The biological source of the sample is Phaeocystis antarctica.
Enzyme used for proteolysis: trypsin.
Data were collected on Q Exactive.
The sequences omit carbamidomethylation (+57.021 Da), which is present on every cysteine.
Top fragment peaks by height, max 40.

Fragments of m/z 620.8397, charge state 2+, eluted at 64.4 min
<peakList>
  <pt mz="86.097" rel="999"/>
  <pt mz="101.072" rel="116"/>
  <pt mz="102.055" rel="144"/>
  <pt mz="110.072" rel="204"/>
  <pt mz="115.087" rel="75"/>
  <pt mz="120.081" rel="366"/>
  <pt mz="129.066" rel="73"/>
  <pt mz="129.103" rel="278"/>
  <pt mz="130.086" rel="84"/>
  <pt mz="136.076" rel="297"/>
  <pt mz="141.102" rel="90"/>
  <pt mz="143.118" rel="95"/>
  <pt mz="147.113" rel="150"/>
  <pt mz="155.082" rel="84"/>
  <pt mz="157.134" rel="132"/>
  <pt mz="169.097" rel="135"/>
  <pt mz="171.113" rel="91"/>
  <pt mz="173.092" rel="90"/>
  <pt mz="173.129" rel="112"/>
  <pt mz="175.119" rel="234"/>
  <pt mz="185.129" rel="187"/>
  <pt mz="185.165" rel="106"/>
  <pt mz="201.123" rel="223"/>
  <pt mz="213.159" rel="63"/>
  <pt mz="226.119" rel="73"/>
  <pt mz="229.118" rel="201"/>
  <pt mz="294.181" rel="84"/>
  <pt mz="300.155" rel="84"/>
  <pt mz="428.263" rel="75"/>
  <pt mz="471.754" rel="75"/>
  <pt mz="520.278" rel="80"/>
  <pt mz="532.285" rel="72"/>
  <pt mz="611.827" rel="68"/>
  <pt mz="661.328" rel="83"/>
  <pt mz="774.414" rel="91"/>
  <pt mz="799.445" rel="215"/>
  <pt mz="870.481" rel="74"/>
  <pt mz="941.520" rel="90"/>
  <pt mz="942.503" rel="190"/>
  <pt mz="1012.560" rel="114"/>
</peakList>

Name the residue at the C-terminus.
Arginine (R).

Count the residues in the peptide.
Peptide length = 11 residues.

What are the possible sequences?
VEAAAPEWLVR 0.99

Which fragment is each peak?
86.097 immonium L/I, 102.055 immonium E, 175.119 y(1), 201.123 a(2), 229.118 b(2), 300.155 b(3), 611.827 p-H2O(2+), 799.445 y(6), 870.481 y(7), 941.520 y(8), 1012.560 y(9)

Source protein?
Thioester reductase (TE) domain-containing protein (PANT1444_LOCUS15022, A0A7S0EYU7), residues 77 to 87.